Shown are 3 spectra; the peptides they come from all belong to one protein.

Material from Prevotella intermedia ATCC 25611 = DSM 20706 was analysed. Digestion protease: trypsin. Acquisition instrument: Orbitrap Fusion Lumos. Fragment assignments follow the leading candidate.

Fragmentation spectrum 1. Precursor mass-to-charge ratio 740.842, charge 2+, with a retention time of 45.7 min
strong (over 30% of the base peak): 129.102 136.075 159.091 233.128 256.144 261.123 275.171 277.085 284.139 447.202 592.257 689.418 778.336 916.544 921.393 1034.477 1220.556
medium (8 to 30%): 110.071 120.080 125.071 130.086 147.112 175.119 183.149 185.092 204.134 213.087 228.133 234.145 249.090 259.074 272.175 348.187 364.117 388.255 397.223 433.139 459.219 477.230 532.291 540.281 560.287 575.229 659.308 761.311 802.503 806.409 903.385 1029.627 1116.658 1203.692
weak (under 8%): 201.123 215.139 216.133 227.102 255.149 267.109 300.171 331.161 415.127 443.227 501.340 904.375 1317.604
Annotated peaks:
mz,ion
147.112,y1
234.145,y2
348.187,y3
477.230,y4
592.257,y5
778.336,y6
921.393,y7
1034.477,y8
1220.556,y9
1317.604,y10
659.308,y10²⁺
261.123,b2
447.202,b3
560.287,b4
129.102,y1-H2O
130.086,y1-NH3
216.133,y2-H2O
331.161,y3-NH3
459.219,y4-H2O
575.229,y5-NH3
761.311,y6-NH3
903.385,y7-H2O
904.375,y7-NH3
233.128,a2
532.291,a4
256.144,int(PW-CO)
272.175,int(WI-CO)
284.139,int(PW)
300.171,int(WI)
397.223,int(PWI)
443.227,int(WIE[Methyl])
540.281,int(PWIE[Methyl])
136.075,imm. Y
159.091,imm. W
Proposed sequence: YPWIE[Methyl]WDENSK
Posterior probability: 90%

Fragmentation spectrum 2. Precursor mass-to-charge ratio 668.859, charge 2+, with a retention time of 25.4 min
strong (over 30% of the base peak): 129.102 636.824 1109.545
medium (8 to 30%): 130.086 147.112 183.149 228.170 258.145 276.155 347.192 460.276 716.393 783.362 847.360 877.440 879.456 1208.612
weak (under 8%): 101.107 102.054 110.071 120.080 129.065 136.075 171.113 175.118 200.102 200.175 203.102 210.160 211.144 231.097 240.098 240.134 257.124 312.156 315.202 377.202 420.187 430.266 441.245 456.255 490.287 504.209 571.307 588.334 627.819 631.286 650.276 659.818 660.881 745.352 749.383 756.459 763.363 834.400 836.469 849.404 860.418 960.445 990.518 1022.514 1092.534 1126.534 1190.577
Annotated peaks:
mz,ion
147.112,y1
276.155,y2
347.192,y3
460.276,y4
588.334,y5
716.393,y7
879.456,y8
1022.514,y9
1109.545,y10
1208.612,y11
228.170,b2
315.202,b3
749.383,b7
877.440,b8
990.518,b9
129.102,y1-H2O
130.086,y1-NH3
258.145,y2-H2O
571.307,y5-NH3
210.160,b2-H2O
211.144,b2-NH3
860.418,b8-NH3
101.107,a1
200.175,a2
129.065,int(GA)
200.102,int(AQ)
203.102,int(SE[Methyl]-CO)
231.097,int(SE[Methyl])
257.124,int(GAQ)
420.187,int(YGAQ)
102.054,imm. E
136.075,imm. Y
Proposed sequence: KVSE[Methyl]YGAQLAEK
Posterior probability: 90%

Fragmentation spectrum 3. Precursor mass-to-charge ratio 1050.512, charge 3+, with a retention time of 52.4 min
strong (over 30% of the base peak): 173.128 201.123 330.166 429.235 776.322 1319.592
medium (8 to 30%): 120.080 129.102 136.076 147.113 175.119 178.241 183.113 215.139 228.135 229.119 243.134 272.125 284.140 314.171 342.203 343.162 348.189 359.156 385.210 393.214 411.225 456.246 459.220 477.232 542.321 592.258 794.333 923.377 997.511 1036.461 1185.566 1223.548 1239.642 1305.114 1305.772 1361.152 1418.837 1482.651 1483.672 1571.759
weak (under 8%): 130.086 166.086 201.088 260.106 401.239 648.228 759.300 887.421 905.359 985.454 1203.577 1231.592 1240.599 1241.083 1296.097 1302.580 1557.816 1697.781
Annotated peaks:
mz,ion
147.113,y1
348.189,y3
477.232,y4
592.258,y5
794.333,y6
923.377,y7
1036.461,y8
1319.592,y10
1482.651,y11
1697.781,y13
1361.152,y23²⁺
201.123,b2
330.166,b3
429.235,b4
542.321,b5
129.102,y1-H2O
130.086,y1-NH3
166.086,y3-NH3²⁺
459.220,y4-H2O
776.322,y6-H2O
905.359,y7-H2O
1296.097,y22-NH3²⁺
183.113,b2-H2O
411.225,b4-H2O
173.128,a2
401.239,a4
201.088,int(EA)
215.139,int(LE-CO)
229.119,int(EV)
243.134,int(LE)
272.125,int(EAA)
284.140,int(PW)
314.171,int(IEA)
342.203,int(LEV)
385.210,int(IEAA)
120.080,imm. F
136.076,imm. Y
Proposed sequence: SLEVIEAALAGFNHSKYPWIEW[Oxidation]DENSK
Posterior probability: 90%

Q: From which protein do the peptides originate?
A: Small ribosomal subunit protein uS4 (rpsD, A0A0H5BM77).

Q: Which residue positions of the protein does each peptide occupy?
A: KVSEYGAQLAEK (43-54), SLEVIEAALAGFNHSKYPWIEWDENSK (147-173), YPWIEWDENSK (163-173).

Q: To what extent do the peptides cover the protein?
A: They cover 39 of 202 residues (19%).